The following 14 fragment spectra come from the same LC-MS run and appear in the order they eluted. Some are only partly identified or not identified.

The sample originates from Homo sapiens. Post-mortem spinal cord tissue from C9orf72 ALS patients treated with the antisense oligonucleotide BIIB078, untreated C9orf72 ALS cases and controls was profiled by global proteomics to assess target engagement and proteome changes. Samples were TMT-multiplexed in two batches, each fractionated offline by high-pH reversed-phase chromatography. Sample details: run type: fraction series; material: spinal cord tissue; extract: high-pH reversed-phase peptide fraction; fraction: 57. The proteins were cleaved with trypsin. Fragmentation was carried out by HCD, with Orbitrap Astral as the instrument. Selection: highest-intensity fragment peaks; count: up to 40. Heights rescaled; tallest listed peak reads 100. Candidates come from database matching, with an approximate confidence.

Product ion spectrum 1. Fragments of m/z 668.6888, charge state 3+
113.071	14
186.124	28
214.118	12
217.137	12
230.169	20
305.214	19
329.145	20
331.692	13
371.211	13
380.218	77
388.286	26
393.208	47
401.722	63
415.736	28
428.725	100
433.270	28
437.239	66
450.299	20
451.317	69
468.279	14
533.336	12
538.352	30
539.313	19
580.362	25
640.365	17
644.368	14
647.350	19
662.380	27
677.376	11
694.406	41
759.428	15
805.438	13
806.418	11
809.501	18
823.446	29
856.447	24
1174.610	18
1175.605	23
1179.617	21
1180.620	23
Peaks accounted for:
ion	m/z
whole tag	305.214
b1+	433.270
y1+	451.317
y2+	580.362
y3-NH3+	677.376
y3+	694.406
y4-H2O+	805.438
y4-NH3+	806.418
y4+	823.446
b7+	1180.620
Best match: [TMTpro]-QM[Oxidation]ERAMLENEK[TMTpro] selected as M+1 (confidence 70%); alternatively [TMTpro]-QMERAM[Oxidation]LENEK[TMTpro] selected as M+1 (confidence 25%)
Same sequence; the site is what is uncertain.
Precursor neutral mass: 2003.045 Da (M+1 peak)

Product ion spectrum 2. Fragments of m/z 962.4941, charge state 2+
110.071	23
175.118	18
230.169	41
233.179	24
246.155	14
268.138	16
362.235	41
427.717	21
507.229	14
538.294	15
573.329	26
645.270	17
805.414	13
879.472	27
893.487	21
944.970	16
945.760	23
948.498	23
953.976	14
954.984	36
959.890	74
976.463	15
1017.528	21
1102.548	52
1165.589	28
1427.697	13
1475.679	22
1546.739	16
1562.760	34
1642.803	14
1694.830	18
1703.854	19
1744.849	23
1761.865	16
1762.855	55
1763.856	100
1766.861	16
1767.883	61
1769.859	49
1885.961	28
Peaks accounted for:
ion	m/z
y1+	175.118
b1+	362.235
y5-NH3+	538.294
b3+	573.329
y8-NH3+	805.414
y9+	879.472
precursor-NH3++	953.976
b10+	1102.548
y13+	1165.589
y17+	1562.760
Best match: [TMTpro]-GPNGEAGSAGPP[Oxidation]GPP[Oxidation]GLR (confidence 35%)
Precursor neutral mass: 1922.974 Da

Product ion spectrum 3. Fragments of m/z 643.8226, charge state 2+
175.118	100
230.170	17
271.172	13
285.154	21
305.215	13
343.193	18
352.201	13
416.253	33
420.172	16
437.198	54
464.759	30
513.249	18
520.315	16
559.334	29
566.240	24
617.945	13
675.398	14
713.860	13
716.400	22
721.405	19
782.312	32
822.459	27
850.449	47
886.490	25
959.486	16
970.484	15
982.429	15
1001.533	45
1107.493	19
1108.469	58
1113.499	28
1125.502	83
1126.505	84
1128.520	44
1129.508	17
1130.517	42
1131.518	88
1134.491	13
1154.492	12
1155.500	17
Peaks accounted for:
ion	m/z
y1+	175.118
whole tag	305.215
y3-NH3+	420.172
y3+	437.198
y4+	566.240
b4+	721.405
y6+	782.312
b5+	850.449
Best match: [TMTpro]-LSSEEMMR (confidence 95%)
Modified residues: a TMTpro tag on the N-terminus; Monoisotopic mass: 1285.6331 Da; Explained intensity: 25%; Precursor neutral mass: 1285.631 Da; Peptide ends: one end was not made by the enzyme

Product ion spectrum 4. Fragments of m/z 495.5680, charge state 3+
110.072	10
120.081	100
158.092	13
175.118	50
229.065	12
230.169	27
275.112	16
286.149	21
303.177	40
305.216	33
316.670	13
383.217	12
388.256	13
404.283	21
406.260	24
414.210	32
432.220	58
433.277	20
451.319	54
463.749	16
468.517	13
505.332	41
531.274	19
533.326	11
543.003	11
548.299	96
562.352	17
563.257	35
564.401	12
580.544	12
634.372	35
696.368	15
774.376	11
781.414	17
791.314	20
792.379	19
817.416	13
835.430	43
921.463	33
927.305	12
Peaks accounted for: -
Best match: no peptide assigned
Precursor neutral mass: 1483.682 Da

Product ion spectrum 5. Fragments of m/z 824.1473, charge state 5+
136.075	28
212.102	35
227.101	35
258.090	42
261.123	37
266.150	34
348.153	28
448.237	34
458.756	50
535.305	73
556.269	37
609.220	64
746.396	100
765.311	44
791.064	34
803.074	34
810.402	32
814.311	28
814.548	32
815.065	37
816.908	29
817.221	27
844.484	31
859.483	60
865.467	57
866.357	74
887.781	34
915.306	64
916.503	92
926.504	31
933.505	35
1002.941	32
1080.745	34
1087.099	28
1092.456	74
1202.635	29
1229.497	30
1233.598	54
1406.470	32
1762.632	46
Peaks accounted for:
ion	m/z
immonium Y	136.075
int(PYS)	348.153
b2+	535.305
y4+	609.220
b4+	746.396
y6+	765.311
b5+	859.483
y7+	866.357
b6+	916.503
y9+	1092.456
Best match: [TMTpro]-ETPNLGPYSPC[Carbamidomethyl]VLC[Carbamidomethyl]AC[Carbamidomethyl]N[Deamidated]GHSETC[Carbamidomethyl]DPETGVC[Carbamidomethyl]NC[Carbamidomethyl]R (confidence 40%)
Precursor neutral mass: 4115.700 Da

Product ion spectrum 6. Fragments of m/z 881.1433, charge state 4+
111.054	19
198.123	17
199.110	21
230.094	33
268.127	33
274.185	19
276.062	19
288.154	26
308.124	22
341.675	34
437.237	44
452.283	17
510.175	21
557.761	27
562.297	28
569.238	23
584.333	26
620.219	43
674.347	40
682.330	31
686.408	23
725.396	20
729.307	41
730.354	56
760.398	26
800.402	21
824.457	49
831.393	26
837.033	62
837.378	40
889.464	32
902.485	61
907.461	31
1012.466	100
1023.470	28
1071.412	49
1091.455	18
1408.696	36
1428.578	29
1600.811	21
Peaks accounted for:
ion	m/z
y4-H2O+	562.297
b3+	682.330
y6+	800.402
y8+	1012.466
y17++	1023.470
y12+	1408.696
Best match: [TMTpro]-DFDC[Carbamidomethyl]C[Carbamidomethyl]C[Carbamidomethyl]LSLQPC[Carbamidomethyl]HDPVVTPDGYLYER selected as M+1 (confidence 60%)
Precursor neutral mass: 3520.544 Da (M+1 peak)

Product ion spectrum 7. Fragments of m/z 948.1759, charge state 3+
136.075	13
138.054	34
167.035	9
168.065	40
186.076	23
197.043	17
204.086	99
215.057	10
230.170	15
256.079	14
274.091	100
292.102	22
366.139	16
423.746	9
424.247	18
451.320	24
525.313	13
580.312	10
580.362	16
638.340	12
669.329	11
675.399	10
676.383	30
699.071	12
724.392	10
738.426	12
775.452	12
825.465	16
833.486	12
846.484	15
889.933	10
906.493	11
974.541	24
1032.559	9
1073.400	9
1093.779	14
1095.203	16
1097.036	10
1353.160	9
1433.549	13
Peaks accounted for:
ion	m/z
y1+	451.320
y2+	580.362
b3+	676.383
y4+	738.426
b4+	775.452
y5+	825.465
b5+	846.484
b6+	974.541
Best match: [TMTpro]-EIEVAQANDIISSTEISSAEK[TMTpro] (confidence 90%)
Modified residues: a TMTpro tag on the N-terminus and a TMTpro tag on K21; Monoisotopic mass: 2841.5104 Da; Explained intensity: 19%; Precursor neutral mass: 2841.506 Da; Peptide ends: one end was not made by the enzyme

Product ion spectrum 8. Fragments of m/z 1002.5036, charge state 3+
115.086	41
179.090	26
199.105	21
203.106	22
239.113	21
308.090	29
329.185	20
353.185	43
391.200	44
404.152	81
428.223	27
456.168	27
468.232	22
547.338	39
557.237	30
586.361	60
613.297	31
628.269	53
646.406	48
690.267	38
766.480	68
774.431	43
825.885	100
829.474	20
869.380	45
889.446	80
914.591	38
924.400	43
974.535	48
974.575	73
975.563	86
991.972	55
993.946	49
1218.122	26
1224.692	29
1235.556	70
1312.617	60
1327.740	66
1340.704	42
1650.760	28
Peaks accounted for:
ion	m/z
y4+	428.223
int(PEND)	456.168
b3+	646.406
y16++	825.885
b6+	975.563
y12+	1312.617
y16+	1650.760
Best match: [TMTpro]-LLDSLEPPGEPGPSTNIPENDTVD[Dehydrated]GR (confidence 20%); alternatively [TMTpro]-LLDSLEPPGEPGPST[Dehydrated]NIPENDTVDGR (confidence 5%); alternatively [TMTpro]-LLDSLEPPGEPGPSTNIPENDT[Dehydrated]VDGR (confidence 5%)
Same sequence; the site is what is uncertain.
Precursor neutral mass: 3004.489 Da

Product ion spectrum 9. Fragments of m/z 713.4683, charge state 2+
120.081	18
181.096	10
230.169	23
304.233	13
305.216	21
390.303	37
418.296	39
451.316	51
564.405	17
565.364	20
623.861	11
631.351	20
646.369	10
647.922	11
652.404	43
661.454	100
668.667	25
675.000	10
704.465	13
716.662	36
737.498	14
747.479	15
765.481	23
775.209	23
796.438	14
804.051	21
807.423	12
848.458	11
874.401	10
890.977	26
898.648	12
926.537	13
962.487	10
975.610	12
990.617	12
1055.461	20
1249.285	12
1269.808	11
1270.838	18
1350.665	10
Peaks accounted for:
ion	m/z
immonium F	120.081
whole tag	305.216
a1+	390.303
b1+	418.296
y1+	451.316
y2+	564.405
b2+	565.364
b3+	652.404
y3+	661.454
precursor-H2O++	704.465
b4-H2O+	747.479
b4+	765.481
b6+	975.610
y6-H2O+	990.617
Best match: [TMTpro]-LFSLPIK[TMTpro] (confidence 99%)
Modified residues: a TMTpro tag on the N-terminus and a TMTpro tag on K7; Monoisotopic mass: 1424.9252 Da; Explained intensity: 51%; Precursor neutral mass: 1424.922 Da; Peptide ends: one end was not made by the enzyme

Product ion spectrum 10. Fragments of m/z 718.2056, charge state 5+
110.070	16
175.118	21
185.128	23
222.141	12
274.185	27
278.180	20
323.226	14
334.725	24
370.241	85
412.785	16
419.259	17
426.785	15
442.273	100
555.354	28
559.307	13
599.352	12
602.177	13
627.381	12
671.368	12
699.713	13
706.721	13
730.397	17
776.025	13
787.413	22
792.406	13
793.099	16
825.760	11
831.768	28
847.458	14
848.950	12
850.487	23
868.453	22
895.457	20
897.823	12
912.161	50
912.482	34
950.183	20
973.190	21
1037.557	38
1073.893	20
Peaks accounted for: -
Best match: no reliable match
Precursor neutral mass: 3585.992 Da

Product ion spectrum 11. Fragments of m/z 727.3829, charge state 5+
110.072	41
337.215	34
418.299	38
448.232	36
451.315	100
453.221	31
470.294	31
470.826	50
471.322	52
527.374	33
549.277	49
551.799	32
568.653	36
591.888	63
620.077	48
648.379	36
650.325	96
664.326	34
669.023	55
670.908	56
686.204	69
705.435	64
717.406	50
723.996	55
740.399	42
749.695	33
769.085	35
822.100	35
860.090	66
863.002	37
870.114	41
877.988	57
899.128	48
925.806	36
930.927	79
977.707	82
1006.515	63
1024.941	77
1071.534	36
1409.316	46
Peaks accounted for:
ion	m/z
y1+	451.315
y7+++	470.294
y3++	470.826
y4++	527.374
y5++	591.888
b6+	1006.515
y23+++	1071.534
Best match: [TMTpro]-NEDLTELLNGMDEELDSPEELGK[TMTpro]K[TMTpro] selected as M+2 (confidence 60%)
Precursor neutral mass: 3631.878 Da (M+2 peak)

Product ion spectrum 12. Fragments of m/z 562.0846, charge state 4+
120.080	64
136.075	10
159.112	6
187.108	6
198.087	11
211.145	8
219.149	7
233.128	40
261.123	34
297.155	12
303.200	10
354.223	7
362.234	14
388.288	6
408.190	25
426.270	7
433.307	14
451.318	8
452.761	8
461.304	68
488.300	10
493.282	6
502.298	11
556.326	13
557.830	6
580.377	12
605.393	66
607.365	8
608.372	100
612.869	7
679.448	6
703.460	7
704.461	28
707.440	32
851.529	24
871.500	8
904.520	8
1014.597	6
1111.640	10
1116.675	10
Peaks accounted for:
ion	m/z
immonium F	120.080
immonium Y	136.075
int(SV-CO)	159.112
int(SV)	187.108
int(LP)	211.145
int(PY-CO)	233.128
int(PY)	261.123
y3++	303.200
b1+	362.234
int(PYF)	408.190
y5++	426.270
a2+	433.307
y1+	451.318
b2+	461.304
y7++	556.326
precursor-NH3++++	557.830
a3+	580.377
y3+	605.393
b3+	608.372
y8++	612.869
a4+	679.448
y4+	704.461
b4+	707.440
y5+	851.529
b6-H2O+	904.520
y6+	1014.597
y7+	1111.640
b8-H2O+	1116.675
Best match: [TMTpro]-GVFVQSVLPYFVAT[Dehydrated]K[TMTpro] (confidence 90%)
Modified residues: a TMTpro tag on the N-terminus, dehydration on T14 and a TMTpro tag on K15; Monoisotopic mass: 2244.3168 Da; Explained intensity: 86%; Precursor neutral mass: 2244.309 Da

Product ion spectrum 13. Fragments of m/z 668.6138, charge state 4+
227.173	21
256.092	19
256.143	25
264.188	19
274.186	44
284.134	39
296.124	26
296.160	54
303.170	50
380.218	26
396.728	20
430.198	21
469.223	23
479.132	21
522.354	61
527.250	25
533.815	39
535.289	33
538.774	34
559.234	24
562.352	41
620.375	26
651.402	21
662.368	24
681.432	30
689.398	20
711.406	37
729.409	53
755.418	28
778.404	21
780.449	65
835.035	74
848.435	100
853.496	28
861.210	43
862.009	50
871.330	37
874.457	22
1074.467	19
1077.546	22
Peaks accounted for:
ion	m/z
y2+	522.354
y16++++	535.289
y3+	651.402
b3+	662.368
y4+	780.449
b5+	848.435
Best match: [TMTpro]-DLEDADLLIQLEAFEEAK[TMTpro] selected as M+1 (confidence 85%)
Modified residues: a TMTpro tag on the N-terminus and a TMTpro tag on K18; Monoisotopic mass: 2669.4297 Da; Explained intensity: 22%; Precursor neutral mass: 2670.426 Da (M+1 peak)

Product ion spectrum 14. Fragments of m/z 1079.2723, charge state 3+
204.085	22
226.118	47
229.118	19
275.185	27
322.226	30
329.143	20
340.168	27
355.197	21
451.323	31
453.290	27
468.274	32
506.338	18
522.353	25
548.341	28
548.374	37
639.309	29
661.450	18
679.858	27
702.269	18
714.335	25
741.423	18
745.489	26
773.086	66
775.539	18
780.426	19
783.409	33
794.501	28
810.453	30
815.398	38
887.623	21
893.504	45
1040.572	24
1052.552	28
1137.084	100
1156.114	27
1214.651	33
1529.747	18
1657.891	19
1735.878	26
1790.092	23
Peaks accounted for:
ion	m/z
y1+	451.323
b1+	468.274
y2+	548.374
y3+	661.450
b4+	780.426
y5+	887.623
b5+	893.504
b6+	1040.572
b13+	1735.878
Best match: [TMTpro]-YPQSIFSTFAFAAGQTTPQIILPK[TMTpro] selected as M+1 (confidence 90%)
Modified residues: a TMTpro tag on the N-terminus and a TMTpro tag on K24; Monoisotopic mass: 3233.7986 Da; Explained intensity: 22%; Precursor neutral mass: 3234.795 Da (M+1 peak)